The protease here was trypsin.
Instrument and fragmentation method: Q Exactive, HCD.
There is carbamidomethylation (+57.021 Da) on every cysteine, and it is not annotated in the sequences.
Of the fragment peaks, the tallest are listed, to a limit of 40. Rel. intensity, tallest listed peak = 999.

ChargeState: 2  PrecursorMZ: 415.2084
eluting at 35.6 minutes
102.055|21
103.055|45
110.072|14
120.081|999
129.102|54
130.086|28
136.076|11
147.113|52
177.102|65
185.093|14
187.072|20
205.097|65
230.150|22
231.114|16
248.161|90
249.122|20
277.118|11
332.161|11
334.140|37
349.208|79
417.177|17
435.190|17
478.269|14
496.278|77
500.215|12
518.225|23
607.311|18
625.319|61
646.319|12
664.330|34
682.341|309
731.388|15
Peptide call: FGEFTTK
Probability: 0.99
Elemental formula: C39H56N8O12
Monoisotopic mass: 828.4018 Da
Precursor error: +0.6 ppm
Matched intensity: 92%
Bonds covered: 6 of 6
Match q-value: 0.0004
Measured neutral mass: 828.402 Da
Peak assignments: 147.113 [y1+], 248.161 [y2+], 349.208 [y3+], 496.278 [y4+], 625.319 [y5+], 682.341 [y6+], 205.097 [b2+], 334.140 [b3+], 129.102 [y1-H2O+], 130.086 [y1-NH3+], 230.150 [y2-H2O+], 478.269 [y4-H2O+], 607.311 [y5-H2O+], 664.330 [y6-H2O+], 177.102 [a2+], 187.072 [internal-GE], 231.114 [internal-FT-H2O], 249.122 [internal-FT], 277.118 [internal-EF], 435.190 [internal-GEFT], 102.055 [imm(E)], 120.081 [imm(F)]